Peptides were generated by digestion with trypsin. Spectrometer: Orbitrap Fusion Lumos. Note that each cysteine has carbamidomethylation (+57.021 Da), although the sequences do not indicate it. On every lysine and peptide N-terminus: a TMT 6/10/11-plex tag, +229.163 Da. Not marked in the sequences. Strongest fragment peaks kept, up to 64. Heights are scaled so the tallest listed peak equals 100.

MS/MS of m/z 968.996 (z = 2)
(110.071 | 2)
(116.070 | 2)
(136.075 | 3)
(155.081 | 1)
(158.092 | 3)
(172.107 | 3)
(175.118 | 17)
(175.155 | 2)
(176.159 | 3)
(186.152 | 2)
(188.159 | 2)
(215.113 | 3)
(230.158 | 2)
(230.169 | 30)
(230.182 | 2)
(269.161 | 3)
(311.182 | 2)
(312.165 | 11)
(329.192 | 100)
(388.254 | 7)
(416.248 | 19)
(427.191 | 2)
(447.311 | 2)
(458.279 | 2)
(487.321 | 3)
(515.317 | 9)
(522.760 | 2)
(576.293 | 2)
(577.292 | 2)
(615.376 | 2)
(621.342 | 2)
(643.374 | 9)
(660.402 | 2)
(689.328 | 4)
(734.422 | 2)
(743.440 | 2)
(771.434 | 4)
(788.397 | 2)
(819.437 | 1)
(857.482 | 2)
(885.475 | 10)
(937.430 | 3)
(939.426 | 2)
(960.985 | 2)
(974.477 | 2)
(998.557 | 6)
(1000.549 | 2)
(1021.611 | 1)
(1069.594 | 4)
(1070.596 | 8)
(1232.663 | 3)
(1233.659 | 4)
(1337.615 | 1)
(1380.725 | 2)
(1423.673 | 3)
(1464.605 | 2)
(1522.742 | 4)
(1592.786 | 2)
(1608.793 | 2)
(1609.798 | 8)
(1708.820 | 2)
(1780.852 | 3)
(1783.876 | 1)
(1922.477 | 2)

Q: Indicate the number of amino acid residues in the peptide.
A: Peptide length = 15 residues.

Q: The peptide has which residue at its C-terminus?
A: Arginine (R)

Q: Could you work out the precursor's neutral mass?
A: (m/z − 1.00728) × 2 = 1935.977 Da.

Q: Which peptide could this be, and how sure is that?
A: WVQQNIAYFGGDPGR
Estimated confidence: 99%
Could also be: n/a

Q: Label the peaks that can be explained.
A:
175.12 y1
329.19 y3
939.43 y9
416.25 b1
515.32 b2
643.37 b3
771.43 b4
885.48 b5
998.56 b6
1069.59 b7
1232.66 b8
1608.79 b12
158.09 y1-NH3
215.11 y2-NH3
311.18 y3-H2O
312.17 y3-NH3
427.19 y4-NH3
388.25 a1
487.32 a2
615.38 a3
743.44 a4
857.48 a5
155.08 internal PG
136.08 immonium Y
230.17 whole tag
1233.66 b8 13C

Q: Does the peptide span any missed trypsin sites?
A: The peptide contains none.

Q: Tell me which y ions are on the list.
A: y1, y3 and y9.

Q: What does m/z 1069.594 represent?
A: What appears at m/z 1069.594 is b7, namely the first 7 residues (WVQQNIA), charge 1+.